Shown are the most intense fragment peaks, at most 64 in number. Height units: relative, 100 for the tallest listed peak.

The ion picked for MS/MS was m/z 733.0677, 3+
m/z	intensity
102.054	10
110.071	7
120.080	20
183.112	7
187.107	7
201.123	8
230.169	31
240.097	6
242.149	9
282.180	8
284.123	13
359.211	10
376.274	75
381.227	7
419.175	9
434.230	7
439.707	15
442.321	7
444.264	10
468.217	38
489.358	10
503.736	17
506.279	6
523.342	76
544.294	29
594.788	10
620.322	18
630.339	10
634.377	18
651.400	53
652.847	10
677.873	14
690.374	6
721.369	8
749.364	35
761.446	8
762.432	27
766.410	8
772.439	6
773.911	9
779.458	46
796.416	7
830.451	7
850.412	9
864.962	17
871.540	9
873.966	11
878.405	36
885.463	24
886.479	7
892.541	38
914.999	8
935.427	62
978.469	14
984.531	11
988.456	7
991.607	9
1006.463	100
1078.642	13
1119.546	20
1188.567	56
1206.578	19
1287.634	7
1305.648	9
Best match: [+229.1629]-EFNEEGALSVLQQFK[+229.1629], 0.99
Modifications: a TMT 6/10/11-plex tag on the N-terminus and a TMT 6/10/11-plex tag on K15
Chemical formula: C94[13C]8H159N21[15N]2O30
Monoisotopic mass: 2196.1832 Da
Mass error: -0.9 ppm
Species: Felis catus
Order not fixed by the main ion series: none
Fragment matches:
| m/z | ion |
|---|---|
| 102.054 | imm(E) |
| 120.080 | imm(F) |
| 183.112 | LS-H2O internal |
| 187.107 | SV internal |
| 201.123 | LS internal |
| 230.169 | intact tag |
| 242.149 | LQ internal |
| 359.211 | b1 |
| 376.274 | y1 |
| 506.279 | b2 |
| 523.342 | y2 |
| 620.322 | b3 |
| 634.377 | y3-NH3 |
| 651.400 | y3 |
| 721.369 | a4 |
| 749.364 | b4 |
| 761.446 | y4-H2O |
| 762.432 | y4-NH3 |
| 779.458 | y4 |
| 850.412 | a5 |
| 878.405 | b5 |
| 892.541 | y5 |
| 935.427 | b6 |
| 978.469 | a7 |
| 988.456 | b7-H2O |
| 991.607 | y6 |
| 1006.463 | b7 |
| 1078.642 | y7 |
| 1119.546 | b8 |
| 1188.567 | b9-H2O |
| 1206.578 | b9 |
| 1287.634 | b10-H2O |
| 1305.648 | b10 |

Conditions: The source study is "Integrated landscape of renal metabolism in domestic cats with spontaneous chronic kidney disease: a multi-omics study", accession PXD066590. In terms of species, the sample is from Felis catus. Recorded for this sample: material: kidney cortex. Enzymatic digestion was performed using trypsin. The peptides were measured on Orbitrap Fusion Lumos.